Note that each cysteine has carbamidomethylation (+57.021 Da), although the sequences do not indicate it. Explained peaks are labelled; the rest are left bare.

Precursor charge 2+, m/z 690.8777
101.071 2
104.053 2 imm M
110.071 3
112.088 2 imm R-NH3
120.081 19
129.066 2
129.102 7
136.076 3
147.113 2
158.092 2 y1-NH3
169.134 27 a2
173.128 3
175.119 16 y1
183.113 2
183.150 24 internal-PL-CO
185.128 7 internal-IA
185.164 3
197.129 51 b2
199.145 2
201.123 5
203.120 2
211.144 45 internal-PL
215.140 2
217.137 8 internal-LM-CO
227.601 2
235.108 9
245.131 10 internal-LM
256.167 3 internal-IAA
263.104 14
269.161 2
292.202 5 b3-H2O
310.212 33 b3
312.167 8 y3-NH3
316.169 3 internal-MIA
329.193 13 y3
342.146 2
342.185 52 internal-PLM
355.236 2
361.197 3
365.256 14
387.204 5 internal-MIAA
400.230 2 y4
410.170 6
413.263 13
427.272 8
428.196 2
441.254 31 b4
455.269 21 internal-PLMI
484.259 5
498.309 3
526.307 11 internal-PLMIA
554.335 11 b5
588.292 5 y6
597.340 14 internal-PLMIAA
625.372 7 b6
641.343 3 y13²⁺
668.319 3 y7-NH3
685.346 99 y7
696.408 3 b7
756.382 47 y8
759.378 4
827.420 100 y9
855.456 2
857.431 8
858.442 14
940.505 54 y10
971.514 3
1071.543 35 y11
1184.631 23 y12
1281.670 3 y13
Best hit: VPLMIAAPGMAPGR
Confidence: almost certain, 99%
PTMs: none; Elemental formula: C61H105N17O15S2; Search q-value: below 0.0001

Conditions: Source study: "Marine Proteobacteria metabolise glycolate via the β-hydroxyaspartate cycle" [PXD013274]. The sample analysed here came from Paracoccus denitrificans PD1222. Sample conditions: strain: PD1222; material: cells; time: mid-exponential phase; extract: SDS lysate, tryptic peptides (SP3). Proteins were cut into peptides with trypsin. Note that the instrument was Q Exactive.